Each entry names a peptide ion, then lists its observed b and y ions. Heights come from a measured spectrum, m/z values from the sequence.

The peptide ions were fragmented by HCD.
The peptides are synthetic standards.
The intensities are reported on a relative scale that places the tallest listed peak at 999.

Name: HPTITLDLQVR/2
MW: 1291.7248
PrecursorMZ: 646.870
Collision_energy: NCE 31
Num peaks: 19
175.119 67 y1
235.119 999 b2
274.187 29 y2
336.167 12 b3
402.246 11 y3
449.251 11 b4
515.330 198 y4
550.298 5 b5
578.340 174 y10^2
630.357 76 y5
663.382 6 b6
743.441 71 y6
778.409 17 b7
844.489 219 y7
957.573 182 y8
1019.552 6 b9
1058.620 352 y9
1118.620 10 b10
1155.673 273 y10

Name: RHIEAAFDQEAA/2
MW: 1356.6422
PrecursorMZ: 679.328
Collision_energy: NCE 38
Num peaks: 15
161.092 214 y2
294.167 105 b2
339.688 302 b6^2
407.251 188 b3
413.222 64 b7^2
470.735 452 b8^2
534.765 71 b9^2
536.294 397 b4
599.286 75 b10^2
607.331 372 b5
678.368 950 b6
825.437 393 b7
940.464 999 b8
1068.522 229 b9
1197.565 70 b10

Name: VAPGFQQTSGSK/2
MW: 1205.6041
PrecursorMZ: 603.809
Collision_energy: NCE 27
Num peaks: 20
147.113 4 y1
171.113 26 b2
234.145 2 y2
268.166 1 b3
291.166 4 y3
325.187 1 b4
378.198 5 y4
441.719 3 y8^2
470.230 1 y9^2
472.255 2 b5
479.246 7 y5
518.757 999 y10^2
554.275 47 y11^2
600.314 1 b6
607.305 11 y6
735.363 17 y7
882.432 14 y8
939.453 29 y9
1036.506 62 y10
1107.543 2 y11

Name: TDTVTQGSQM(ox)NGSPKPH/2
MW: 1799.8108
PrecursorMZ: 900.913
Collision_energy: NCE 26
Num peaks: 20
253.130 999 y2
318.130 365 b3
417.198 253 b4
478.277 628 y4
518.246 270 b5
565.309 128 y5
622.331 229 y6
646.304 178 b6
692.817 926 y13^2
736.374 185 y7
742.352 291 y14^2
792.875 431 y15^2
883.409 368 y8
1011.468 146 y9
1098.500 307 y10
1155.521 992 y11
1283.580 300 y12
1323.548 176 b13
1384.627 560 y13
1548.696 164 b15

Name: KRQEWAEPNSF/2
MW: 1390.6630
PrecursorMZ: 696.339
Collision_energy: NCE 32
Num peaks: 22
166.086 89 y1
253.118 125 y2
285.203 25 b2
364.696 6 b5^2
367.161 49 y3
400.214 27 b6^2
413.262 13 b3
464.214 385 y4
464.735 92 b7^2
513.262 102 b8^2
542.305 114 b4
570.283 86 b9^2
593.257 16 y5
613.799 76 b10^2
728.384 107 b5
799.421 207 b6
850.373 4 y7
928.464 999 b7
1025.516 14 b8
1139.559 89 b9
1226.591 5 b10
1263.575 12 y10

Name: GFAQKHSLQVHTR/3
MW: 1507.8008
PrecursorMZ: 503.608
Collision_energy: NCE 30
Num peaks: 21
175.119 200 y1
205.097 434 b2
207.116 33 y3^2
276.134 40 b3
276.167 127 y2
335.177 40 b6^2
378.693 102 b7^2
413.226 379 y3
420.738 45 y7^2
435.235 40 b8^2
489.267 371 y8^2
499.264 47 b9^2
512.294 355 y4
553.315 296 y9^2
617.344 206 y10^2
640.353 390 y5
652.863 999 y11^2
753.437 140 y6
756.379 96 b7
840.469 262 y7
977.528 207 y8

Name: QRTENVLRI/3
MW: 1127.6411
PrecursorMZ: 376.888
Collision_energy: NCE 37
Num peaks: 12
132.102 31 y1
143.087 5 b2^2
285.167 72 b2
288.203 999 y2
386.215 97 b3
401.287 689 y3
500.355 166 y4
515.257 238 b4
614.398 73 y5
629.300 220 b5
743.441 9 y6
844.489 10 y7

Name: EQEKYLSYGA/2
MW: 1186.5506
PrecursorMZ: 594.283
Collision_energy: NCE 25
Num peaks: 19
147.076 999 y2
258.108 132 b2
310.140 459 y3
387.151 31 b3
397.172 253 y4
439.716 16 b7^2
510.256 56 y5
515.246 15 b4
521.248 39 b8^2
529.761 18 y9^2
549.759 42 b9^2
673.319 50 y6
678.309 42 b5
791.393 131 b6
801.414 129 y7
878.425 179 b7
930.457 298 y8
1041.489 112 b8
1098.510 21 b9

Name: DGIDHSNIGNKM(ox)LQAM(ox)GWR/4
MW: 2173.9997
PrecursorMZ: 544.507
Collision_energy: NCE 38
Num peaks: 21
173.056 157 b2
175.119 609 y1
286.140 94 b3
361.198 118 y2
418.220 999 y3
538.226 207 b5
565.255 339 y4
576.276 54 b11^2
576.786 48 y9^2
592.287 37 y15^3
625.258 161 b6
636.292 686 y5
649.793 41 b12^2
662.318 112 y11^2
739.301 447 b7
764.351 267 y6
852.385 169 b8
877.435 299 y7
1023.449 117 b10
1024.470 132 y8
1151.544 118 b11

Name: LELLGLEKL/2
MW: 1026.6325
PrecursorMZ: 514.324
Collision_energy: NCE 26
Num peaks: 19
132.102 38 y1
243.134 999 b2
260.197 116 y2
336.718 9 y6^2
356.218 435 b3
389.239 76 y3
393.260 60 y7^2
448.776 14 b8^2
457.781 12 y8^2
469.302 60 b4
502.324 47 y4
526.324 68 b5
559.345 642 y5
639.408 28 b6
672.429 438 y6
768.450 45 b7
785.513 911 y7
896.545 54 b8
914.556 197 y8

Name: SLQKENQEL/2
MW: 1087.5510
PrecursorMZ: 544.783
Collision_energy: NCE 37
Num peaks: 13
132.102 782 y1
201.123 999 b2
261.145 56 y2
329.182 290 b3
350.685 76 b6^2
414.714 71 b7^2
457.277 86 b4
479.235 46 b8^2
586.320 279 b5
700.362 434 b6
760.384 362 y6
828.421 228 b7
888.442 139 y7

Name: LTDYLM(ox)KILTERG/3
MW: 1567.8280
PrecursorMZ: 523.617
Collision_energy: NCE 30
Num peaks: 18
215.139 256 b2
232.140 48 y2
330.166 44 b3
361.183 40 y3
408.751 44 y7^2
462.231 345 y4
482.268 126 y8^2
538.810 211 y9^2
575.315 462 y5
620.342 336 y10^2
669.355 50 b11^2
677.855 793 y11^2
688.399 314 y6
728.379 999 y12^2
816.494 214 y7
881.444 54 b7
963.529 71 y8
1076.613 31 y9